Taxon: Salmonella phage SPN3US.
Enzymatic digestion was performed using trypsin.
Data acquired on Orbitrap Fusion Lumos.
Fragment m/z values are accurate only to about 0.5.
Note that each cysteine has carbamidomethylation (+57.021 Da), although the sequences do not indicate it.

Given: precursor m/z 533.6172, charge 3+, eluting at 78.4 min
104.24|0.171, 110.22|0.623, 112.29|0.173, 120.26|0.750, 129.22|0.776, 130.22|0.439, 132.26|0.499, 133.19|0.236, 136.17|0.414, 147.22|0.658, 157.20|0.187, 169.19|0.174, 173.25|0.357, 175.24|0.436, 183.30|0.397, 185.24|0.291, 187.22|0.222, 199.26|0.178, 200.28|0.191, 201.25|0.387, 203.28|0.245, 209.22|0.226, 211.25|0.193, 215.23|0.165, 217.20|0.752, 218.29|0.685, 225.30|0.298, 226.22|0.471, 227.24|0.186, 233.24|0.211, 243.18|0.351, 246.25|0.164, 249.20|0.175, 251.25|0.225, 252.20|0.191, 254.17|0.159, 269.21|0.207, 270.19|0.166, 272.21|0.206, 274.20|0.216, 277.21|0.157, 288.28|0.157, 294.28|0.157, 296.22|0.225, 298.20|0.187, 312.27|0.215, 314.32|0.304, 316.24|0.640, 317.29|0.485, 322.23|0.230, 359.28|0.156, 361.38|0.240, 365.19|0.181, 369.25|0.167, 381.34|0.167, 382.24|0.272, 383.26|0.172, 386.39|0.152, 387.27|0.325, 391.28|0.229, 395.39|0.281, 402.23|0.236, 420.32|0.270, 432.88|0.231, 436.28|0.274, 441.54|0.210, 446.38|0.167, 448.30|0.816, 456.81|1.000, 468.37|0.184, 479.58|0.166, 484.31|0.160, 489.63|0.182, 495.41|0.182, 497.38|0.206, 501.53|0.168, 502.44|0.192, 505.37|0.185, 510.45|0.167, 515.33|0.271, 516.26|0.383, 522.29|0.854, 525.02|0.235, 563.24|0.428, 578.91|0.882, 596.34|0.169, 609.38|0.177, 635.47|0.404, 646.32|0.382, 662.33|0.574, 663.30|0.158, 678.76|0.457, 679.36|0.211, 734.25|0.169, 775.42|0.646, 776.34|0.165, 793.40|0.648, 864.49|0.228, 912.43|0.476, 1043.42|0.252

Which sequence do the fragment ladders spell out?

The 3+ precursor ion, m/z 533.6172, has neutral mass 1597.830 Da.

y-ion ladder, read starting at the C-terminus, from H2O plus a proton (19.018):
y1 147.22: +128.20 = K/Q
y2 294.28: +147.06 = F
y3 391.28: +97.00 = P
y4 448.30: +57.02 = G
y5 563.24: +114.94 = D
y6 662.33: +99.09 = V
y7 775.42: +113.09 = L/I
y8 912.43: +137.01 = H
y9 1043.42: +130.99 = M
Subtract the last y ion from the whole peptide (MH+): 555.42 = an unassigned stretch

Partial sequence: <gap 555.42>MHLVDGPF(K/Q). Any L could be I.

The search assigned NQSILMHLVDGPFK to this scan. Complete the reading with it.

555.42 = NQSIL (calculated 555.302)
Calculated mass 1597.829 Da; observed 1597.830 Da.

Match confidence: near certain
Identified fragments: y8(2+) = 456.81, y10(2+) = 578.91, y9(2+) = 522.29, y4 = 448.30, immonium F = 120.26, y1 = 147.22, y7 = 775.42, immonium H = 110.22, y6 = 662.33, y8 = 912.43, y12(2+) = 678.76, y5 = 563.24, y11(2+) = 635.47, b2 = 243.18, y9 = 1043.42, y3 = 391.28, y7 iso1 = 776.34, y6 iso1 = 663.30, y2 = 294.28